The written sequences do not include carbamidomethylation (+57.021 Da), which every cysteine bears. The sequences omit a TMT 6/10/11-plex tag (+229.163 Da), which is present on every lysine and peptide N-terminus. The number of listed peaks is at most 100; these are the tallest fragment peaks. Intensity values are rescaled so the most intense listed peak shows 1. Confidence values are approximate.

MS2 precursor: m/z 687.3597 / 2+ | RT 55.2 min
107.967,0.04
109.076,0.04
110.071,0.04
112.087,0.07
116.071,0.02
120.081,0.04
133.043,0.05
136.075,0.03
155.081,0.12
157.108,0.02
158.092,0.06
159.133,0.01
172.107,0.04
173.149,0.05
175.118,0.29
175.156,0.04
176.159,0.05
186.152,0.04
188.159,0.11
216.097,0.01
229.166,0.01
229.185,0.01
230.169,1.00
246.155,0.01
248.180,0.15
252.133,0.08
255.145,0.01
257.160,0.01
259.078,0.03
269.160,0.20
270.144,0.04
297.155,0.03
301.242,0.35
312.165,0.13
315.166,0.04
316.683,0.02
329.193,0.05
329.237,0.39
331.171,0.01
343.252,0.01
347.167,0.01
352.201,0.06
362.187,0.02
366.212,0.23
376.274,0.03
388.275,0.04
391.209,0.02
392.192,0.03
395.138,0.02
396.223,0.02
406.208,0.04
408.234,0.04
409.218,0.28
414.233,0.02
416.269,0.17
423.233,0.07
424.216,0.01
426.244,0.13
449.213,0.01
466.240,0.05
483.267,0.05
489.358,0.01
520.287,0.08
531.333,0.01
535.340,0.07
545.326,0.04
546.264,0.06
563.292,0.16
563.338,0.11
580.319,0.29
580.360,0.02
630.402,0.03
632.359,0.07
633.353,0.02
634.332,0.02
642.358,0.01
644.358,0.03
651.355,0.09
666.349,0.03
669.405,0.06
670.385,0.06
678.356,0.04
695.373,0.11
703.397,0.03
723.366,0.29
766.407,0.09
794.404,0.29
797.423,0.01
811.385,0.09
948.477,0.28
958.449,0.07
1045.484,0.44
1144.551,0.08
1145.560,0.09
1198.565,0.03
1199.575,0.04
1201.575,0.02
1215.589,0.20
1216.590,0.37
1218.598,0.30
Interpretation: VSFCAPGPPGR
How sure: 99%
Formula: C58[13C]4H97N16[15N]O16S | Calculated mass: 1372.7124 Da | Error: -5.5 ppm | Bonds covered: 9 of 10 | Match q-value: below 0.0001 | Neutral mass: 1372.705 Da | Residues whose order the peaks leave open: P9-G10
What each peak is: 175.118 -> y1; 329.193 -> y3; 426.244 -> y4; 483.267 -> y5; 580.319 -> y6; 651.355 -> y7; 811.385 -> y8; 958.449 -> y9; 1045.484 -> y10; 329.237 -> b1; 416.269 -> b2; 563.338 -> b3; 723.366 -> b4; 794.404 -> b5; 948.477 -> b7; 157.108 -> y1-H2O; 158.092 -> y1-NH3; 312.165 -> y3-NH3; 408.234 -> y4-H2O; 409.218 -> y4-NH3; 466.240 -> y5-NH3; 563.292 -> y6-NH3; 634.332 -> y7-NH3; 545.326 -> b3-H2O; 301.242 -> a1; 388.275 -> a2; 535.340 -> a3; 695.373 -> a4; 766.407 -> a5; 678.356 -> precursor-H2O^2; 155.081 -> internal PG; 252.133 -> internal PGP; 395.138 -> internal SFC; 406.208 -> internal PGPPG; 112.087 -> R-NH3 immonium; 120.081 -> F immonium; 133.043 -> C(cam) immonium; 230.169 -> tag ion

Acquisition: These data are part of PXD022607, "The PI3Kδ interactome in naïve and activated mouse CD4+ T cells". organism=Mus musculus. Affinity purification of biotin-tagged PI3K p110δ from primary mouse CD4+ T cells, compared with control purifications from BirA-only mice, identifies the p110δ interactome. Purifications from unstimulated and TCR-stimulated cells were compared, and the interactome of naïve CD4+ T cells was compared with that of IL-2-expanded T cell blasts. Three independent experiments were TMT10plex-labelled and pooled. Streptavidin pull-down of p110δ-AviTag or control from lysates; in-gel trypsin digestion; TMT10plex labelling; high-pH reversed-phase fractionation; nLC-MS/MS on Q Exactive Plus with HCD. The sample: material: CD4+ T cell blasts; extract: streptavidin affinity purification; mixed: p110δ-AviTag vs control pull-down, unstimulated vs TCR-stimulated. The protease used was trypsin. Measured on Q Exactive Plus (HCD).